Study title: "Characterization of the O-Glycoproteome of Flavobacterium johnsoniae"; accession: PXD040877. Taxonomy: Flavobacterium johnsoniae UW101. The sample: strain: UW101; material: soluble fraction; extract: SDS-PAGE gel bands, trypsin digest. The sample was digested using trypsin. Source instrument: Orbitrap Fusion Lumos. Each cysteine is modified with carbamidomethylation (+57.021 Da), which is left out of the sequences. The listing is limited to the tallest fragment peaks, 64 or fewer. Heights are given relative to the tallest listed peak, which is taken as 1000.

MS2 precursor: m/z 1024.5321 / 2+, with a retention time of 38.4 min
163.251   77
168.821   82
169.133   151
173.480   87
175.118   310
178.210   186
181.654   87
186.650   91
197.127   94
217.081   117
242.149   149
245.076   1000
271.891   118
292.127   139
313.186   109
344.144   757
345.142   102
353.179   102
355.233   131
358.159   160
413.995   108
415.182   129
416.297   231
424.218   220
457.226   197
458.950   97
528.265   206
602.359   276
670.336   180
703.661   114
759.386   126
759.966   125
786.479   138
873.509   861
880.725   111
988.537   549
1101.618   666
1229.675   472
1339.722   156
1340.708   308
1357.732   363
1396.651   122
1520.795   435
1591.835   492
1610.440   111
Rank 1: DEVLAYQQIDSAIGEIKR - 0.99
Mods: none
Calculated mass: 2047.0586 Da
Bonds covered: 13 of 17
Protein's organism: Flavobacterium johnsoniae
Specificity: one end was not made by the enzyme
Identified fragments: 175.118 y1, 416.297 y3, 602.359 y5, 786.479 y7, 873.509 y8, 988.537 y9, 1101.618 y10, 1229.675 y11, 1357.732 y12, 1520.795 y13, 1591.835 y14, 245.076 b2, 344.144 b3, 457.226 b4, 528.265 b5, 1339.722 y12-H2O, 1340.708 y12-NH3, 217.081 a2, 242.149 internal QI, 292.127 internal YQ